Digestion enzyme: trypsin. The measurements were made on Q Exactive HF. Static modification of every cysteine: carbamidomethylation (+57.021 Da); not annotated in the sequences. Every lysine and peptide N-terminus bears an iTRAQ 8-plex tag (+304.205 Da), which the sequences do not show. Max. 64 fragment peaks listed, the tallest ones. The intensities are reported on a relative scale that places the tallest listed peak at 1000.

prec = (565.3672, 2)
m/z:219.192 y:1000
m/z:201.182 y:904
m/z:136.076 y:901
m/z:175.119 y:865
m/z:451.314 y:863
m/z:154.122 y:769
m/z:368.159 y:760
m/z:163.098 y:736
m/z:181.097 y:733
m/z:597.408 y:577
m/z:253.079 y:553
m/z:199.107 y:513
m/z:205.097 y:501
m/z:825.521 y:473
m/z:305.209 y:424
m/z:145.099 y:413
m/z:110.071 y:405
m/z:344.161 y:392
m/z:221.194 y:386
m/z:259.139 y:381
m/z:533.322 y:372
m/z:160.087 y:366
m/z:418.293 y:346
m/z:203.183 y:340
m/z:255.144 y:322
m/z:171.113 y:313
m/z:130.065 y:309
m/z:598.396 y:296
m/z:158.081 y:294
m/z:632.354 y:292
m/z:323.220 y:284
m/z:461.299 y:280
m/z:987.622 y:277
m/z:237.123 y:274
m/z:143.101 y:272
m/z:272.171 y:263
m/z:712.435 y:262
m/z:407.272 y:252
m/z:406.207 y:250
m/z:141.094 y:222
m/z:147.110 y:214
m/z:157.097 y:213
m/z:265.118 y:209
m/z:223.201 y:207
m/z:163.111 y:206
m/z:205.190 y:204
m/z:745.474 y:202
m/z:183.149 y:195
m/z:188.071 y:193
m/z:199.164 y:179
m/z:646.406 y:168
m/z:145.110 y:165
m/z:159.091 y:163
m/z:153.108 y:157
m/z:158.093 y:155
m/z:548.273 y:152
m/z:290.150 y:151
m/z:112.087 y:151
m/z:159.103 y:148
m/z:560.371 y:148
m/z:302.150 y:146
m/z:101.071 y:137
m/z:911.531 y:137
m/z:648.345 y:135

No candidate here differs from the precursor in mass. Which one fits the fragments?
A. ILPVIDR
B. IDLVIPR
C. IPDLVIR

Choose B, IDLVIPR. Matches among the b and y ions: 4 for A, 8 for B and 3 for C.

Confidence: 0.99
Peak assignments: Imm-R-NH3 = 112.087 | y1-NH3 = 158.093 | y1 = 175.119 | y2-NH3 = 255.144 | y2 = 272.171 | b1 = 418.293 | b2 = 533.322 | y5 = 597.408 | b3 = 646.406 | y6 = 712.435 | b4 = 745.474